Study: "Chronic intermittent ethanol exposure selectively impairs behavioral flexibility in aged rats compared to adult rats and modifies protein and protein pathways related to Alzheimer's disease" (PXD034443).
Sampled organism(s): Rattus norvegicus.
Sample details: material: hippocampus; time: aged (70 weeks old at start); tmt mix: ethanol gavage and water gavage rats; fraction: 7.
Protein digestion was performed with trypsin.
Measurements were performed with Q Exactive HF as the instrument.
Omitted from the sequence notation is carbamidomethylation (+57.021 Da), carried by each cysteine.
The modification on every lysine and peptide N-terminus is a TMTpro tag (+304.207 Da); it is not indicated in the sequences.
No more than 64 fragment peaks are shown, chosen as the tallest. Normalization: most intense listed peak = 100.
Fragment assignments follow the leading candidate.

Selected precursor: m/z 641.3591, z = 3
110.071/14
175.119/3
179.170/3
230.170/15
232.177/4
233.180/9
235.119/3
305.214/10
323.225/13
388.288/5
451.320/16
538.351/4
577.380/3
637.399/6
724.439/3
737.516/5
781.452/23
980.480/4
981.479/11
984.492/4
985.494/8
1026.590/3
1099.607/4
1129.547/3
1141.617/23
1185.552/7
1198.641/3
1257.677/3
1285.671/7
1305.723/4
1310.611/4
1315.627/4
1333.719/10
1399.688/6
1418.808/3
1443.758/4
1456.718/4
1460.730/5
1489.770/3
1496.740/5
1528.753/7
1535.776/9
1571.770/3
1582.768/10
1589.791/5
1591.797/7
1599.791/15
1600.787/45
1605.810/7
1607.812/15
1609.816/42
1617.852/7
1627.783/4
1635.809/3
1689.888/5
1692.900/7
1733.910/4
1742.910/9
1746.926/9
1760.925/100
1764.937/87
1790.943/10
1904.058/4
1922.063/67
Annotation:
mz,ion
451.320,y1 +K
637.399,y2 +W
724.439,y3 +S
781.452,y4 +G
1185.552,y7 +CED
737.516,b1 +K
1026.590,b3 +CE
1141.617,b4 +D
1198.641,b5 +G
1285.671,b6 +S
1257.677,a6
1922.063,p
305.214,intact tag
Top hit: KCEDGSWK
Probability correct: 90%
Modified residues: only the fixed ones; Backbone bonds with an ion: 6 of 7; Source protein: Acyl-coenzyme A thioesterase THEM4 (Them4, Q566R0); Position in protein: 58-65; Taxon: Rattus norvegicus; Precursor neutral mass: 1921.055 Da; Stretches of unproven order: C2-E3